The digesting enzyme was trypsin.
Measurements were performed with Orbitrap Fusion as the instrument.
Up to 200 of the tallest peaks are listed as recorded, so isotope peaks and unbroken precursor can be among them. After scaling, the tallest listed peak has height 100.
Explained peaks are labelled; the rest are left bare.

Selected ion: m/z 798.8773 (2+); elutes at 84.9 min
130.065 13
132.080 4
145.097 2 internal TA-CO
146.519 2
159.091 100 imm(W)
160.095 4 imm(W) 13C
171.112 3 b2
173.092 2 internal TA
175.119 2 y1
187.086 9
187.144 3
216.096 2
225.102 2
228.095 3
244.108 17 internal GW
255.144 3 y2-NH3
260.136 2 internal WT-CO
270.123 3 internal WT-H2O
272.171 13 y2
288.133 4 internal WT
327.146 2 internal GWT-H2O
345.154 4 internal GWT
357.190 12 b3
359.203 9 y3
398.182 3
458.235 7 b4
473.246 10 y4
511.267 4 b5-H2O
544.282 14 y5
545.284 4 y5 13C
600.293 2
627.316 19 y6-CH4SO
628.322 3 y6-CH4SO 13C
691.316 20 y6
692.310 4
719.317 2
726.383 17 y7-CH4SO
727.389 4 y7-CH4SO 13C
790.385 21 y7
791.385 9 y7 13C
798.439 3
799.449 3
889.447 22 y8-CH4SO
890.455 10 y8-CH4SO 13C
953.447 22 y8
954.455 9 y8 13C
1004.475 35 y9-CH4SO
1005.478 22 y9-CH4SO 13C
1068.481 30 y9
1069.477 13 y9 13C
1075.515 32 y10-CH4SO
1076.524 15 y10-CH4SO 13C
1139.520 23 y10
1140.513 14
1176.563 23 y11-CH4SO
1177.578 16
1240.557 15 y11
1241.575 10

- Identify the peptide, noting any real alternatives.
  LGWTADYVM(+15.99)ANSPR
Confidence: 0.99

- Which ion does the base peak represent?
  m/z 159.091 = imm(W); the immonium ion of tryptophan.

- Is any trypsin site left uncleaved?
  Zero missed sites.